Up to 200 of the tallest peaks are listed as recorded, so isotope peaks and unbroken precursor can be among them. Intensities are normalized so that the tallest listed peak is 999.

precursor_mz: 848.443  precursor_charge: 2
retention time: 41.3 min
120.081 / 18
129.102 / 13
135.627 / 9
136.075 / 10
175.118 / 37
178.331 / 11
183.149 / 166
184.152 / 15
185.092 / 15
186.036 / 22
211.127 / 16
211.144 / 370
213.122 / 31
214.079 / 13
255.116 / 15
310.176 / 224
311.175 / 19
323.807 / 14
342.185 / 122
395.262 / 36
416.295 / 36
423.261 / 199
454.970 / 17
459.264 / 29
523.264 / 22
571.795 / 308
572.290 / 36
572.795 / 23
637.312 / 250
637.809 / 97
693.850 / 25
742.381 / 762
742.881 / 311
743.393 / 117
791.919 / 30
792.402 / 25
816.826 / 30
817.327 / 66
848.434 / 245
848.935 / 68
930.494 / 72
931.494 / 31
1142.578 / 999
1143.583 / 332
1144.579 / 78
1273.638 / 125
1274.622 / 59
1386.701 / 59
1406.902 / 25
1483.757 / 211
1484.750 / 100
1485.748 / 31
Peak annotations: {"175.118": "y_1 +R", "416.295": "y_3 +KL", "930.494": "y_7", "523.264": "y_8(2+) +D", "1142.578": "y_9 +P", "571.795": "y_9(2+)", "1273.638": "y_10 +M", "637.312": "y_10(2+)", "1386.701": "y_11 +L", "693.850": "y_11(2+)", "1483.757": "y_12 +P", "742.381": "y_12(2+)", "791.919": "y_13(2+) +V", "213.122": "b_2 +[+42.0106]-AV", "310.176": "b_3 +P", "423.261": "b_4 +L", "395.262": "a_4", "848.434": "precursor(2+)", "183.149": "PL-CO internal", "211.144": "PL internal", "342.185": "PLM internal", "184.152": "PL-CO internal+i", "637.809": "y_10(2+)+i", "742.881": "y_12(2+)+i", "848.935": "precursor(2+)+i", "931.494": "y_7+i", "1143.583": "y_9+i", "1144.579": "y_9+2i", "1484.750": "y_12+i", "1485.748": "y_12+2i"}
What it could be: {"[+42.0106]-AVPLMPDQQEEKLR": "99%"}
Modified residues: acetylation on the N-terminus; Monoisotopic mass: 1694.8662 Da; Matched intensity: 90%; Taxon: Homo sapiens; Order taken from the database: Q8-E11, K12-L13

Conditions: Material from Homo sapiens was analysed. Peptide fragmentation: HCD.